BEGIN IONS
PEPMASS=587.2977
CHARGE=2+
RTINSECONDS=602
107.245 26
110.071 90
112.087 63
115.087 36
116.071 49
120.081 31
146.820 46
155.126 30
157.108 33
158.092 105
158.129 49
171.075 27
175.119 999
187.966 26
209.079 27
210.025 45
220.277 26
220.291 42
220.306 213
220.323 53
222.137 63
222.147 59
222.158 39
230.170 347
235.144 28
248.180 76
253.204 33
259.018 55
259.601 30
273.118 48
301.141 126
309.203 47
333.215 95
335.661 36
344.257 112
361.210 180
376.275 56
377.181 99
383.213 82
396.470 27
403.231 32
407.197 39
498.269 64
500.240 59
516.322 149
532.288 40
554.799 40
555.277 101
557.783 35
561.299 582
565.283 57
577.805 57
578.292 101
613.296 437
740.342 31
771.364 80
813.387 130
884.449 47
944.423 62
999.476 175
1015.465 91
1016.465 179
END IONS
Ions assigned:
y(1) 175.12
y(3) 403.23
y(5) 561.30
y(7) 813.39
y(7)^2 407.20
b(1) 361.21
b(2) 498.27
b(3) 613.30
b(4)^2 335.66
b(5) 771.36
b(6) 884.45
b(7) 999.48
b(7)^2 500.24
y(1)-H2O 157.11
y(1)-NH3 158.09
y(2)-NH3 273.12
b(5)-H2O^2 377.18
a(1) 333.22
p-H2O^2 578.29
immonium H 110.07
immonium R-NH3 112.09
whole tag 230.17
Potential peptides: {"(tmt)-MHDGTLDR": 0.99}
Mods: a TMT 6/10/11-plex tag on the N-terminus
Theoretical neutral mass: 1172.5811 Da
Intensity explained: 62%
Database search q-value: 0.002
Peptide ends: one end was not made by the enzyme
Stretches of unproven order: none

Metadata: The sample is from Oceanidesulfovibrio marinus. Sample conditions: run type: fraction series; strain: CS1; material: cells. The protease here was trypsin. MS instrument: Q Exactive Plus | fragmentation: HCD.